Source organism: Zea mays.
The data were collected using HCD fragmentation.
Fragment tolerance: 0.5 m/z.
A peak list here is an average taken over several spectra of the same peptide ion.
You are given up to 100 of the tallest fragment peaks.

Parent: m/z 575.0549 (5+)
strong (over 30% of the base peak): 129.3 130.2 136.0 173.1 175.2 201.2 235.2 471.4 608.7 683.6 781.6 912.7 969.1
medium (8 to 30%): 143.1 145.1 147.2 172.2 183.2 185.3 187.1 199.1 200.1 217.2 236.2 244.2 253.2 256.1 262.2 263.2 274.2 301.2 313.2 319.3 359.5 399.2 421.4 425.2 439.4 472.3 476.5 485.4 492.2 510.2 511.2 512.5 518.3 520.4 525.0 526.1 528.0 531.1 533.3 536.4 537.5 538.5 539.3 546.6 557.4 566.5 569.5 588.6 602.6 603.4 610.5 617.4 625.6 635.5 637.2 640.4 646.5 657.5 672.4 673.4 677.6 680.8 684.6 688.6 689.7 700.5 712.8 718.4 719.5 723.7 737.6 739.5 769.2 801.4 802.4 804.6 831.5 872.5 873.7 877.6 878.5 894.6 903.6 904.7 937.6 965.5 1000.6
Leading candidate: DFGTDVTAQISEAHFDHQAEDGTHDK
Confidence: high
Calculated monoisotopic mass: 2870.2380 Da | Intensity explained: 27% | Cleavages seen: 14 of 25
Fragment ions:
- 147.2: y1+
- 262.2: y2+
- 399.2: y3+
- 557.4: y5+
- 672.4: y6+
- 801.4: y7+
- 872.5: y8+
- 1000.6: y9+
- 769.2: y13++
- 804.6: y14++
- 912.7: y16++
- 608.7: y16+++
- 969.1: y17++
- 263.2: b2+
- 421.4: b4+
- 244.2: y2-H2O+
- 539.3: y5-H2O+
- 518.3: b5-H2O+
- 718.4: b7-H2O+
- 235.2: a2+
- 873.7: y8+ isotope